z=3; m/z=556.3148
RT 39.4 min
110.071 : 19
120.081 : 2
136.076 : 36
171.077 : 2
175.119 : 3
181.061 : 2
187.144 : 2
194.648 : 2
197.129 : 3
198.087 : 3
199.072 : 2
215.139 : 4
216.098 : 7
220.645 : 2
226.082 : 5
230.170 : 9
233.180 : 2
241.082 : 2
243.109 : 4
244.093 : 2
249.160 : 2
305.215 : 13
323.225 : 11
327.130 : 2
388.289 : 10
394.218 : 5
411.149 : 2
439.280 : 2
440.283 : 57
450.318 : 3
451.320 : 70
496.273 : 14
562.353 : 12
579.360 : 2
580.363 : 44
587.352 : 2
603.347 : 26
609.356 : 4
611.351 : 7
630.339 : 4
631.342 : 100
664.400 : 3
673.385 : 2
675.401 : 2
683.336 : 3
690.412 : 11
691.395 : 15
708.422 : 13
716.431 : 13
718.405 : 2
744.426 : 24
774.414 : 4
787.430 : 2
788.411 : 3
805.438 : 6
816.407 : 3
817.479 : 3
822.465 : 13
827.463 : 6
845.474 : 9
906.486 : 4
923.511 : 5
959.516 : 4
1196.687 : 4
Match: [+304.2071]-YYLTNQEK[+304.2071]
P(correct): 99%
Chemical formula: C64[13C]14H121N13[15N]4O22 | Monoisotopic mass: 1665.9223 Da | Precursor error: +0.2 ppm | Bonds covered: 6 of 7 | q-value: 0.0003 | Source protein: Phosphatidylinositol 3-kinase catalytic subunit type 3 (Pik3c3, O88763) | Residues whose order the peaks leave open: Y1-Y2
Annotated peaks: 631.342 -> b2, 451.320 -> y1, 440.283 -> a1, 580.363 -> y2, 136.076 -> imm Y, 603.347 -> a2, 744.426 -> b3, 691.395 -> y3-NH3, 708.422 -> y3, 305.215 -> whole tag, 716.431 -> a3, 822.465 -> y4, 562.353 -> y2-H2O, 690.412 -> y3-H2O, 845.474 -> b4, 216.098 -> int(TN), 827.463 -> b4-H2O, 805.438 -> y4-NH3, 923.511 -> y5, 243.109 -> int(NQ), 906.486 -> y5-NH3, 215.139 -> int(LT), 959.516 -> b5, 197.129 -> int(LT-H2O), 198.087 -> int(TN-H2O), 817.479 -> a4, 187.144 -> int(LT-CO)

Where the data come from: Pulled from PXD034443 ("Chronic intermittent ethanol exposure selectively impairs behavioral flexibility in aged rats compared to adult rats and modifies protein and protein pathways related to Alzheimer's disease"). The sample was prepared from Rattus norvegicus. Sample details: material: hippocampus; time: young adult (8 weeks old at start); tmt mix: ethanol gavage and water gavage rats; fraction: 10. Cleaved with trypsin. Instrument | Q Exactive HF.